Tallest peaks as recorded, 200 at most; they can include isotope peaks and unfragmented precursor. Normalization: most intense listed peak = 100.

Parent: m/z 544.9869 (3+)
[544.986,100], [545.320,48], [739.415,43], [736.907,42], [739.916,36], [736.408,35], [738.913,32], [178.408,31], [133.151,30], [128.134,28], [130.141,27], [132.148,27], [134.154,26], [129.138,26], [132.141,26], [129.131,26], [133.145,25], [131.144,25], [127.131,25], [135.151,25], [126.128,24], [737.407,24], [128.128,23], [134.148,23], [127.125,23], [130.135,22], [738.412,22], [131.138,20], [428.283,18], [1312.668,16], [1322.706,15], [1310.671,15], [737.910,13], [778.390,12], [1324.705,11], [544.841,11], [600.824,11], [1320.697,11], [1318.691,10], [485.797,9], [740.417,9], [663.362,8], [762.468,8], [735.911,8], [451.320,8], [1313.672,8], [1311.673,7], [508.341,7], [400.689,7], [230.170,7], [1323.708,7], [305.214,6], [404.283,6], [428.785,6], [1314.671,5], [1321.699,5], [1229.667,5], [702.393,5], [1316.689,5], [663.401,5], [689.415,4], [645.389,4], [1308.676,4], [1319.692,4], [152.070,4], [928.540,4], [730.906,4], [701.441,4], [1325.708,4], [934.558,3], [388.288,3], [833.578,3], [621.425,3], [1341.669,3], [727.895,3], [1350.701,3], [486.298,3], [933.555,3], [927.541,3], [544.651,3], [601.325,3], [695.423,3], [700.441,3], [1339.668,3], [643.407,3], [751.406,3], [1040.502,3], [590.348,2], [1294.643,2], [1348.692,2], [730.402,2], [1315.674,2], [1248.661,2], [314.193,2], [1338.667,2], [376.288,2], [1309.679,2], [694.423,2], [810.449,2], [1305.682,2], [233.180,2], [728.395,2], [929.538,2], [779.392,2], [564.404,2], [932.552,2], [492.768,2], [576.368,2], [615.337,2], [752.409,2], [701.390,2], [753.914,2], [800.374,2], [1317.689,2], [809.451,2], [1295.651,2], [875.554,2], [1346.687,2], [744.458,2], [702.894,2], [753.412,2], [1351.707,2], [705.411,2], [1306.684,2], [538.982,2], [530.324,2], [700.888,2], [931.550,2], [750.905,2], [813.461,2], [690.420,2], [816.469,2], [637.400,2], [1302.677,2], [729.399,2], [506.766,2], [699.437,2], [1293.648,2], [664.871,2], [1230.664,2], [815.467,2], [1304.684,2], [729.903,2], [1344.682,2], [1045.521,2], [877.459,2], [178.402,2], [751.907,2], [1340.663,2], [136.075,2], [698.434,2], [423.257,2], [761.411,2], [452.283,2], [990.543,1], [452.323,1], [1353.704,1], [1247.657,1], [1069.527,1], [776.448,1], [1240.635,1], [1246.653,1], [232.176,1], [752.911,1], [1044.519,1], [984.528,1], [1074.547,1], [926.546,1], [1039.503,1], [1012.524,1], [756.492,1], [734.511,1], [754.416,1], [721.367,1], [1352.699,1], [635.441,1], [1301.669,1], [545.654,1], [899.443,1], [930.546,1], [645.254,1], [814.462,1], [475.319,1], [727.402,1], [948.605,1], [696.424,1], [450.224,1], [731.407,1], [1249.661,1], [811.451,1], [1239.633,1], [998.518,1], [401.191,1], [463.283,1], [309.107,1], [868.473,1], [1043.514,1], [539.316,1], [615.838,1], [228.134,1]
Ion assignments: none
Candidate: none found
Neutral mass: 1631.939 Da

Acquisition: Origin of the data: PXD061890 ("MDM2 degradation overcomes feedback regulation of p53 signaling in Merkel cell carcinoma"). Sample: Homo sapiens. Proteins were digested with trypsin. Recorded with HCD fragmentation (instrument: Orbitrap Fusion Lumos).